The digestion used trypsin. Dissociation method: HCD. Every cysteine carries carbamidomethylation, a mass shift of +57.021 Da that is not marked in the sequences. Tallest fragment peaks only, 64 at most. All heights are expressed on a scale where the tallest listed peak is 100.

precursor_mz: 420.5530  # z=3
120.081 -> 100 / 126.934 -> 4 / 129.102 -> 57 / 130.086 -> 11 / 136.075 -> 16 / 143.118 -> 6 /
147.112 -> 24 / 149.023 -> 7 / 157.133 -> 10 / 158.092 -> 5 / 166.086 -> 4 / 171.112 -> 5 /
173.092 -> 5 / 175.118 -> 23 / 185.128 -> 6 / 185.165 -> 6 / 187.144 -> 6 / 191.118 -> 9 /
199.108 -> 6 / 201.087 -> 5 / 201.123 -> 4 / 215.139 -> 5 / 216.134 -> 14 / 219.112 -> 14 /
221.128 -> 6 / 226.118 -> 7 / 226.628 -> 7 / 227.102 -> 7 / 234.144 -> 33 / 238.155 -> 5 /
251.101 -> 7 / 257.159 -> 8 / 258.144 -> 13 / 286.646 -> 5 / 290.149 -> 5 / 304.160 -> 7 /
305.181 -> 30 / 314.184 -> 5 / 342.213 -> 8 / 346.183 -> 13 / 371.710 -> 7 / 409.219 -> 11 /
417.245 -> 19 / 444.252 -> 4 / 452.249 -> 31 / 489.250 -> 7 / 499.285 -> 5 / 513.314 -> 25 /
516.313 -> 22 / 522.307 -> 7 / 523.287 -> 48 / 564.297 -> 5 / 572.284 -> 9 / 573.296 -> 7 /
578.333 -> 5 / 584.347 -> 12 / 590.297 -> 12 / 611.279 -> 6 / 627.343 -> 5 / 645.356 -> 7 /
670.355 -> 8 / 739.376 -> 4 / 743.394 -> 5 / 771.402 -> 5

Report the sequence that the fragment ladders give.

Taking the precursor at m/z 420.5530 with its charge of 3+, we get a neutral mass of 1258.637 Da.

Beginning at water plus a proton (19.018), read the y ions from the C-terminus:
y1 147.112: +128.094 = K
y2 234.144: +87.032 = S
y3 305.181: +71.037 = A
y4 452.249: +147.068 = F
y5 523.287: +71.038 = A
y6 670.355: +147.068 = F
y7 771.402: +101.047 = T
MH+ minus the last y ion: 488.24 = a gap, not read here

Reading the b ions from the N-terminus, with a proton (1.007) as the start:
b(n) 342.213: +341.206 = a gap, not read here
b(n) 489.250: +147.037 = M(+15.99)
b(n) 590.297: +101.047 = T

These steps get as far as [341.206]M(ox)TFAFASK, leaving the gaps open.

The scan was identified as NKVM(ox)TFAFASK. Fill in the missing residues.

The gap of 341.206 is NKV, calculated 341.206.
The peptide's calculated mass is 1258.638 Da.

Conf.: confident, 99%
Fragment assignments:
- immonium F, 120.081
- y1-18, 129.102
- y5, 523.287
- y2, 234.144
- y4, 452.249
- y3, 305.181
- y1, 147.112
- internal FA, 219.112
- y2-18, 216.134
- b5, 590.297
- y1-17, 130.086
- b5-18, 572.284
- internal FA-28, 191.118
- y6, 670.355
- b3, 342.213
- b2-17, 226.118
- y4(2+), 226.628
- b4, 489.250
- y7, 771.402
- internal AFA, 290.149
- b5-18(2+), 286.646
- y10-18(2+), 564.297